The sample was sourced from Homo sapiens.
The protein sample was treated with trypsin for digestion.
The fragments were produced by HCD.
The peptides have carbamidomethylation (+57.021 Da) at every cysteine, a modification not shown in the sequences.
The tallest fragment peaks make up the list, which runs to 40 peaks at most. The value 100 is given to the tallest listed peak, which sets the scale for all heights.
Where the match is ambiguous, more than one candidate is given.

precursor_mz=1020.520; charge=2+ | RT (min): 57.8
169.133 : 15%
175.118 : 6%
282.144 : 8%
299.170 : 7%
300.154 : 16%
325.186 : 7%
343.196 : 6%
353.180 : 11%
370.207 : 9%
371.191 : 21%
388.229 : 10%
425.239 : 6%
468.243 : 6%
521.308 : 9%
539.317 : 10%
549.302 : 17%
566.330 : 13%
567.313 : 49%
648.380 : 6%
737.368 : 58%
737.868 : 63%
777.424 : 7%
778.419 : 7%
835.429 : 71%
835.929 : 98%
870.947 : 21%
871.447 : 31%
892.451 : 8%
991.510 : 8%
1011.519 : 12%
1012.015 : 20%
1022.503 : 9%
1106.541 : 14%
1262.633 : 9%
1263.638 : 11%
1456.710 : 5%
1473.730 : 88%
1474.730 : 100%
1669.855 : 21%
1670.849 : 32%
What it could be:
1. Q[Deamidated]GLAPVPNGVDVDEFINVR - good
Monoisotopic mass: 2039.0324 Da; Bond coverage: 13 of 18; From protein: Cadherin-8 (CDH8, P55286); Protein positions: 710-728; Taxon: Homo sapiens; Neutral mass: 2039.025 Da; Order taken from the database: Q1-L3, P7-N8, F15-I16, N17-V18
Fragment assignments: {"y1": 175.12, "b3-18": 282.14, "b3": 300.15, "a4": 343.20, "b4-18": 353.18, "b4": 371.19, "y3": 388.23, "b5": 468.24, "a6": 539.32, "b6-18": 549.30, "b6": 567.31, "y5": 648.38, "y13^2": 737.37, "y13^2 iso1": 737.87, "y6": 777.42, "b9": 835.43, "y16^2": 870.95, "y16^2 iso1": 871.45, "y7": 892.45, "y8": 991.51, "precursor-18^2": 1011.52, "precursor-17^2": 1012.02, "y9": 1106.54, "y11": 1262.63, "y11 iso1": 1263.64, "y13-17": 1456.71, "y13": 1473.73, "y13 iso1": 1474.73, "y15": 1669.86, "y15 iso1": 1670.85}